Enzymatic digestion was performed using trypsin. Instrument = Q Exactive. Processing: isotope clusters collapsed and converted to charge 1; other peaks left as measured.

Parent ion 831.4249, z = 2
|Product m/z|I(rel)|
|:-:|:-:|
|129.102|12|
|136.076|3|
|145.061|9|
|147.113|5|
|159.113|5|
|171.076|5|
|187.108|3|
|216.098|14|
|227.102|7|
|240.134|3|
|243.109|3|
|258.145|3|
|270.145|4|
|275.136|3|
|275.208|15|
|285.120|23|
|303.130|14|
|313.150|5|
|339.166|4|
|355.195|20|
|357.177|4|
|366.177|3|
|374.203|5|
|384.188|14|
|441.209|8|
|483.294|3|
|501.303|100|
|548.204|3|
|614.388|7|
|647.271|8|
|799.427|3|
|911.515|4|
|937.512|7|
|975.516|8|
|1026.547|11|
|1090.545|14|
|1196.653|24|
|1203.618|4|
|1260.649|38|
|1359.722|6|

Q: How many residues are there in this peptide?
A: Peptide length = 16 residues.

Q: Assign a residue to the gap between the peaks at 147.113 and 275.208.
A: The residue mass of lysine (K) is 128.095, which matches the gap of 128.095.

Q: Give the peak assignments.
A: y1+ = 147.113, y2+ = 275.208, y4+ = 501.303, y5+ = 614.388, y8+ = 975.516, y9+ = 1090.545, y10+ = 1203.618, y11+ = 1260.649, y12+ = 1359.722, b2+ = 145.061, b3+ = 216.098, b4+ = 303.130, y1-H2O+ = 129.102, y4-H2O+ = 483.294, y8-CH4SO+ = 911.515, y9-CH4SO+ = 1026.547, y11-CH4SO+ = 1196.653, b4-H2O+ = 285.120, b5-H2O+ = 384.188, b6-H2O+ = 441.209, a4+ = 275.136, precursor-CH4SO++ = 799.427, internal SV-CO = 159.113, internal SV = 187.108, internal PE = 227.102, internal EK-H2O = 240.134, internal EK = 258.145, internal PEK = 355.195

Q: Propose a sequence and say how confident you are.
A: SGASVGIDDM[+15.9949]VIPEKK
Estimated confidence: 99%
Also possible: none in contention

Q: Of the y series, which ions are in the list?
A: y1, y2, y4, y5, y8, y9, y10, y11 and y12.

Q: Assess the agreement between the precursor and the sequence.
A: +0.6 ppm, based on a calculated m/z of 831.4244.